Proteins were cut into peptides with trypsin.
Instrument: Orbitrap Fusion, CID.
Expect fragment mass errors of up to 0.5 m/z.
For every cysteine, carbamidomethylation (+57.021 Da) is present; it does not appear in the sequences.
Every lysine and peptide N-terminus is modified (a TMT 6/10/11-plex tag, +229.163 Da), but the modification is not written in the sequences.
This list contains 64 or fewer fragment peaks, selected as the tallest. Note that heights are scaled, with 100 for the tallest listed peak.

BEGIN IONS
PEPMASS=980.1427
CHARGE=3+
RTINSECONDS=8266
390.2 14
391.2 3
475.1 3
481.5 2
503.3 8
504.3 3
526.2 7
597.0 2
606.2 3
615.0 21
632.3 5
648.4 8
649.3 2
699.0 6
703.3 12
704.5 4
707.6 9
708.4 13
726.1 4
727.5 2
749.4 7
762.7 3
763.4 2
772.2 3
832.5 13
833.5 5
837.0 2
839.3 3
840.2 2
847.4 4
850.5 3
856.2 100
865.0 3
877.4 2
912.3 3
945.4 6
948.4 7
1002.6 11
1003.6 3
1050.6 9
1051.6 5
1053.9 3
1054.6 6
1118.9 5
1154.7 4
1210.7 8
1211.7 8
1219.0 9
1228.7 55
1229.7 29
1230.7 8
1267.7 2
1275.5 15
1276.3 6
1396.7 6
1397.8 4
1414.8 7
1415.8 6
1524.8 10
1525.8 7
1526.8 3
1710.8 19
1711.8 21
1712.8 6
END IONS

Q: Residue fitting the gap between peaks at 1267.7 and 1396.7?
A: A gap of 129.0 fits glutamate (E), residue mass 129.0.

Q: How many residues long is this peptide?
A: 24 residues.

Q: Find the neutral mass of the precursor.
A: First m/z − 1.00728, then × 3: 2937.406 Da.

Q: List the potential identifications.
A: GFTITTEACGEQWPEGLEAEISQR (confidence 99%)

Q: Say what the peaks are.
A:
| m/z | ion |
|---|---|
| 390.2 | y3 |
| 503.3 | y4 |
| 632.3 | y5 |
| 703.3 | y6 |
| 832.5 | y7 |
| 1002.6 | y9 |
| 1228.7 | y11 |
| 615.0 | y11²⁺ |
| 1414.8 | y12 |
| 707.6 | y12²⁺ |
| 772.2 | y13²⁺ |
| 865.0 | y15²⁺ |
| 648.4 | b4 |
| 749.4 | b5 |
| 850.5 | b6 |
| 1050.6 | b8 |
| 1210.7 | b9 |
| 1267.7 | b10 |
| 1396.7 | b11 |
| 1524.8 | b12 |
| 1710.8 | b13 |
| 856.2 | b13²⁺ |
| 1219.0 | b20²⁺ |
| 1275.5 | b21²⁺ |
| 391.2 | y3 M+1 |
| 504.3 | y4 M+1 |
| 649.3 | b4 M+1 |
| 704.5 | y6 M+1 |
| 833.5 | y7 M+1 |
| 1003.6 | y9 M+1 |
| 1051.6 | b8 M+1 |
| 1229.7 | y11 M+1 |
| 1397.8 | b11 M+1 |
| 1415.8 | y12 M+1 |
| 1711.8 | b13 M+1 |

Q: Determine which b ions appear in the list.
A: b4, b5, b6, b8, b9, b10, b11, b12, b13, b20 and b21.

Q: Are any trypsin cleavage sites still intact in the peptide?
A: It has none.

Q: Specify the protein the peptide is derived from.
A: Pyruvate, phosphate dikinase (PPDK, A0SNX6), residues 40 to 63.